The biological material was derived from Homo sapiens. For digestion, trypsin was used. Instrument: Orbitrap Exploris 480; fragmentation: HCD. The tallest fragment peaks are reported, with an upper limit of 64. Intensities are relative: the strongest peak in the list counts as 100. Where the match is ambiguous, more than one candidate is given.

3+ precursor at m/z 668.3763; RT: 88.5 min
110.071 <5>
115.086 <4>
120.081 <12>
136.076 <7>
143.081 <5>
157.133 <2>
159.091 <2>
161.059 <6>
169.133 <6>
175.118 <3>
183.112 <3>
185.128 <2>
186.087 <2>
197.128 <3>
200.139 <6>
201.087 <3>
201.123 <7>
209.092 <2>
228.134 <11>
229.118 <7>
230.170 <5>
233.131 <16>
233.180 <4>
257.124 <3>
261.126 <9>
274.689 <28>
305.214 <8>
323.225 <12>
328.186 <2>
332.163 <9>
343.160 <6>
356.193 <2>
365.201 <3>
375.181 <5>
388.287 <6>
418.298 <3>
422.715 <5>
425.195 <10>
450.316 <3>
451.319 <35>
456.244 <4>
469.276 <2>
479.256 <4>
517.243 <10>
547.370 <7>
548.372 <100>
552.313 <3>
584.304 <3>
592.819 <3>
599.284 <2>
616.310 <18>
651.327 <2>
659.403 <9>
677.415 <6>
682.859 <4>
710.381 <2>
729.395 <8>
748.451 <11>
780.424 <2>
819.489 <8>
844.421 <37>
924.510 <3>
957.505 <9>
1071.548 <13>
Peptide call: MIASQVVDINLAAEPK(tmtpro) - confident
Formula: C82[13C]7H152N20[15N]2O27S
Theoretical neutral mass: 2002.1094 Da
Matched intensity: 61%
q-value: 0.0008
Order not shown by the fragments: M1-V7
Fragment annotation: 115.086 is internal-AA-CO; 143.081 is internal-AA; 157.133 is internal-IA-CO; 185.128 is internal-IA; 200.139 is internal-QV-CO; 201.087 is internal-AE; 201.123 is internal-DI-CO; 228.134 is internal-QV; 229.118 is internal-DI; 274.689 is y2++; 305.214 is cleaved tag; 328.186 is internal-VDI; 343.160 is internal-DIN; 451.319 is y1+; 456.244 is internal-DINL; 548.372 is y2+; 659.403 is y3-H2O+; 677.415 is y3+; 729.395 is b7+; 748.451 is y4+; 819.489 is y5+; 844.421 is b8+; 957.505 is b9+; 1071.548 is b10+